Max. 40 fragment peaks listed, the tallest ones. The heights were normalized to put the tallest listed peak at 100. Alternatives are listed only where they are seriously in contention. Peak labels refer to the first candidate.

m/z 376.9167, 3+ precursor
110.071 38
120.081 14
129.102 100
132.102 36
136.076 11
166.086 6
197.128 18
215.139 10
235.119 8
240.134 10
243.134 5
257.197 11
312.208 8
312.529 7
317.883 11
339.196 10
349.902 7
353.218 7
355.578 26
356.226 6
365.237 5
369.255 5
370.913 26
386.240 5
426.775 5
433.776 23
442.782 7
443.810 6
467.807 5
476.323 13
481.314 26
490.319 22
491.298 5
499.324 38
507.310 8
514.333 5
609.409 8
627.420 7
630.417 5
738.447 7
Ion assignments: 132.10 y1, 630.42 y5, 443.81 y7(2+), 243.13 b2, 499.32 b4, 627.42 b5, 442.78 b7(2+), 353.22 b3-18, 481.31 b4-18, 609.41 b5-18, 738.45 b6-18, 433.78 b7-18(2+), 490.32 b8-18(2+), 215.14 a2, 370.91 p-18(3+), 257.20 int(KK), 386.24 int(KKE), 514.33 int(KKKE)
Putative peptide: ELKKKEKLL - probable
Modified residues: none | Theoretical neutral mass: 1127.7278 Da | Mass error: +0.4 ppm | Protein match: FERM domain-containing protein 4B (FRMD4B, Q9Y2L6) | Protein's organism: Homo sapiens | Neutral mass: 1127.728 Da

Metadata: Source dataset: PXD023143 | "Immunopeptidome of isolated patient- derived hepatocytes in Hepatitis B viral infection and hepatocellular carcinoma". Sample organism: Homo sapiens. Experimental condition: extract: HLA-I bound peptides (immunoprecipitation). Prep note: protease digestion skipped. Setup: Orbitrap Fusion Lumos, HCD.